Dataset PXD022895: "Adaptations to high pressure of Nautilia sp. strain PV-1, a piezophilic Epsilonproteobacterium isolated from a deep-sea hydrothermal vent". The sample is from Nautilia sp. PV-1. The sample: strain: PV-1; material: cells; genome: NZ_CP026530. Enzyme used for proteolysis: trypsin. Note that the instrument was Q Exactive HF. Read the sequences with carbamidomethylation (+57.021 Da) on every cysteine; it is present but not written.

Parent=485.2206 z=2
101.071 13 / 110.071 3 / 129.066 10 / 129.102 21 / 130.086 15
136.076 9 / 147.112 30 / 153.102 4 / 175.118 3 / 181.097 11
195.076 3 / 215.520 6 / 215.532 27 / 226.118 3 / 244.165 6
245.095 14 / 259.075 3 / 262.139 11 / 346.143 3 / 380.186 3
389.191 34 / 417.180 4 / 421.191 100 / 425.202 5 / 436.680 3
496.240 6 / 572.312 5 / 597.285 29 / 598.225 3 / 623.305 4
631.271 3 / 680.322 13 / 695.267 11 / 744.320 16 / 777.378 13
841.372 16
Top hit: GAPM[Oxidation]TAYDK, 0.99
PTMs: oxidation on M4 | Formula: C41H64N10O15S | Error: -0.7 ppm | Intensity explained: 81% | Bond coverage: 7 of 8 | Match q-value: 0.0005 | Neutral mass: 968.427 Da | Residues the ladder does not order: G1-A2
Peaks accounted for:
m/z 421.191: y7++
m/z 389.191: y7-CH4SO++
m/z 147.112: y1
m/z 597.285: y5
m/z 129.102: y1-H2O
m/z 841.372: y7
m/z 744.320: y6
m/z 130.086: y1-NH3
m/z 245.095: int(PM[Oxidation])
m/z 680.322: y6-CH4SO
m/z 777.378: y7-CH4SO
m/z 101.071: a2
m/z 695.267: int(PM[Oxidation]TAYD)
m/z 262.139: y2
m/z 129.066: b2
m/z 136.076: imm. Y
m/z 496.240: y4
m/z 425.202: y3
m/z 417.180: int(APM[Oxidation]T)
m/z 346.143: int(PM[Oxidation]T)
m/z 226.118: b3